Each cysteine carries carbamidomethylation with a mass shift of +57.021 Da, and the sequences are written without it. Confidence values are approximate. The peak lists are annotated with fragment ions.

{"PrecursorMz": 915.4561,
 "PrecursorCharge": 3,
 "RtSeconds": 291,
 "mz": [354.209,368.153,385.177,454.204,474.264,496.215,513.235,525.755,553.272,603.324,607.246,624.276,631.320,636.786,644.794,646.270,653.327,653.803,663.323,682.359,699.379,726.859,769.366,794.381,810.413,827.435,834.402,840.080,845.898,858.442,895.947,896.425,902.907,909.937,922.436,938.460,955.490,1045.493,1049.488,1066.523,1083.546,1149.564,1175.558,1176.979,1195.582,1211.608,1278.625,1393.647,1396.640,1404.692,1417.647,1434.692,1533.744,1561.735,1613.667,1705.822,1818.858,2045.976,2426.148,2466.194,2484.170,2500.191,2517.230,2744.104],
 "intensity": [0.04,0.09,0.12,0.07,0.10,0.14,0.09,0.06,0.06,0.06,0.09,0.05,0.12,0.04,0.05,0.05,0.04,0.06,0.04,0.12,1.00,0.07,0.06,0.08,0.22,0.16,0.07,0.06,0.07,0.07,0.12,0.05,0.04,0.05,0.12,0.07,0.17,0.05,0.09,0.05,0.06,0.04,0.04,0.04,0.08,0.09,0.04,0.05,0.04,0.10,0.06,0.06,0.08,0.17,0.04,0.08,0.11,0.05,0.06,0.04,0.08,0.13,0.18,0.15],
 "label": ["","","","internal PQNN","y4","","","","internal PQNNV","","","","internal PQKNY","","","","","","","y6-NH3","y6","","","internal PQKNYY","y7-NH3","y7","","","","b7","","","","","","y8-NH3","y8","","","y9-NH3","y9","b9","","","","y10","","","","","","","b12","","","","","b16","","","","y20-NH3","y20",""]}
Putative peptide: NLPQKNYYQQQQQQQQPQNNVK
Est. probability: 0.90
Other possibilities: none
Modified residues: none; Residues whose order the peaks leave open: N1-L2, P3-Y7, Y8-Q9, P17-Q18, N19-K22

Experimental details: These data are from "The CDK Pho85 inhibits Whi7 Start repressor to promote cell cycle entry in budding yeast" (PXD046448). The sample derives from Saccharomyces cerevisiae. The protease here was trypsin.